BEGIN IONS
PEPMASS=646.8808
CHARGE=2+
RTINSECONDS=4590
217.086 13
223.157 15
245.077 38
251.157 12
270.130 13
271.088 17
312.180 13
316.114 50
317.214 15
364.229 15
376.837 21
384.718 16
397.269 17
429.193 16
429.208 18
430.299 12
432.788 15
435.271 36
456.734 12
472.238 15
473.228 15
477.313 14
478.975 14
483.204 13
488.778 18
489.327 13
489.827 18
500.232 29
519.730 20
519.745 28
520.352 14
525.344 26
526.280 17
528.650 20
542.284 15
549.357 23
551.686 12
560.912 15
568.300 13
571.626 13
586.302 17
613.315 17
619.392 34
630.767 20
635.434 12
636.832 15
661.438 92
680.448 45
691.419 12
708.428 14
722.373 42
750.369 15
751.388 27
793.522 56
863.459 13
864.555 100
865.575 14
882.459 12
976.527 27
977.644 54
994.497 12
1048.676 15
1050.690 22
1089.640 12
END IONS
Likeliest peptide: DEAIALHLILGK
How sure: near certain
Mods: none | Theoretical neutral mass: 1291.7500 Da | Error: -2.3 ppm | Bonds covered: 9 of 11 | From protein: HEAT repeat-containing protein 1 (HEATR1, F1MDU9) | Taxon: Bos taurus | Precursor neutral mass: 1291.747 Da | Order taken from the database: D1-E2, G11-K12
Identified fragments: 864.56 = y8, 793.52 = y7, 977.64 = y9, 316.11 = b3, 680.45 = y6, 245.08 = b2, 435.27 = internal-IALH, 500.23 = b5, 976.53 = b9, 488.78 = b9^2, 397.27 = y7^2, 613.32 = b6, 429.19 = b4, 317.21 = y3, 472.24 = a5, 364.23 = internal-LHL, 432.79 = y8^2, 1048.68 = y10, 750.37 = b7, 477.31 = internal-LHLI, 489.33 = y9^2, 217.09 = a2, 863.46 = b8, 1089.64 = b10, 430.30 = y4

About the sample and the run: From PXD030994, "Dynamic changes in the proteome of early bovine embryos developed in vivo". The sample material stems from Bos taurus. Conditions of this sample: strain: Holstein (donor dams); material: pooled embryos; setting: developed in vivo; time: blastocyst. Protein cleavage by trypsin. Spectra from timsTOF Pro.